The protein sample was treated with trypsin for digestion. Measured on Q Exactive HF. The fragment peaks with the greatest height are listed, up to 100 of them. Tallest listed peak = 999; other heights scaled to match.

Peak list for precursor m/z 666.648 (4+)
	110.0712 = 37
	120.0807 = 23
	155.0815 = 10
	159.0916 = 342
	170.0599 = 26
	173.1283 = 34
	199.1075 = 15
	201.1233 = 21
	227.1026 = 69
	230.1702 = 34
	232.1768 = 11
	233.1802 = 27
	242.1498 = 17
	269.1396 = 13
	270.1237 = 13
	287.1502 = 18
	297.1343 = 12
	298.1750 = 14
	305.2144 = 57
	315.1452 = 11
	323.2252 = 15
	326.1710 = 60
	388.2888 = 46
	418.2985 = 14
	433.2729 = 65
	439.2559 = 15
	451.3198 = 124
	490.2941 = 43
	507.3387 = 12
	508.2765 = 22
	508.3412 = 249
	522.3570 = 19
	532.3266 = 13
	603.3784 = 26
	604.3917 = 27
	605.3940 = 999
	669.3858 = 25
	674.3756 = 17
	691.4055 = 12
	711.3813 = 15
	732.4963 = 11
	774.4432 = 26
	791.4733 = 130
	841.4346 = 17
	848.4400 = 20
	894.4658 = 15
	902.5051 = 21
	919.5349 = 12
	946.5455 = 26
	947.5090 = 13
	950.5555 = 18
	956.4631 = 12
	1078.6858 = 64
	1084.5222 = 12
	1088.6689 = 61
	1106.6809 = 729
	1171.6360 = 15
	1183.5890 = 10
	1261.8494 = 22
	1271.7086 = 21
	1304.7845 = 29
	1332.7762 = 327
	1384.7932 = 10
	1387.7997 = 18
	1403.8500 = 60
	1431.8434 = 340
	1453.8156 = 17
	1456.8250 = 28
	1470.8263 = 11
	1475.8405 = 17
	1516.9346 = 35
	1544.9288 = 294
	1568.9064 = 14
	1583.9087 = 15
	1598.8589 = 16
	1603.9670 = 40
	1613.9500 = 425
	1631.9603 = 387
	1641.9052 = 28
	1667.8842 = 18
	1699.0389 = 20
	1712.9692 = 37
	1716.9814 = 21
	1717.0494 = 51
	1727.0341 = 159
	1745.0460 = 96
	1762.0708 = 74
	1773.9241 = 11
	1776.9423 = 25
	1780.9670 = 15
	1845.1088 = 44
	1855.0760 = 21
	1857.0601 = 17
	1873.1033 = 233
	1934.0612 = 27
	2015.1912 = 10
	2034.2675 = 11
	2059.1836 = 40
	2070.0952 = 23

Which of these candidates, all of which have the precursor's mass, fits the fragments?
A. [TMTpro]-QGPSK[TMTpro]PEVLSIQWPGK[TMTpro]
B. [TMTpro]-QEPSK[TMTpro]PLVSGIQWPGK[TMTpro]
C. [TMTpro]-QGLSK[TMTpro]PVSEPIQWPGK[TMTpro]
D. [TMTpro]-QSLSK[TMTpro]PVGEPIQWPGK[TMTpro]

A.

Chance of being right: 0.99
Peak annotations:
155.0815 internal-GP
159.0916 immonium W
173.1283 internal-LS-CO
199.1075 internal-PE-CO
201.1233 internal-LS
227.1026 internal-PE
242.1498 internal-IQ
287.1502 internal-QW-CO
305.2144 tag ion
315.1452 internal-QW
326.1710 internal-PEV
433.2729 b1
439.2559 internal-PEVL
451.3198 y1
490.2941 b2
508.3412 y2
605.3940 y3
674.3756 b4
774.4432 y4-NH3
791.4733 y4
902.5051 y5-NH3
919.5349 y5
1078.6858 a5
1088.6689 b5-H2O
1106.6809 b5
1304.7845 a7
1332.7762 b7
1403.8500 a8
1431.8434 b8
1516.9346 a9
1544.9288 b9
1603.9670 a10
1613.9500 b10-H2O
1631.9603 b10
1717.0494 a11
1727.0341 b11-H2O
1745.0460 b11
1845.1088 a12
1873.1033 b12
2059.1836 b13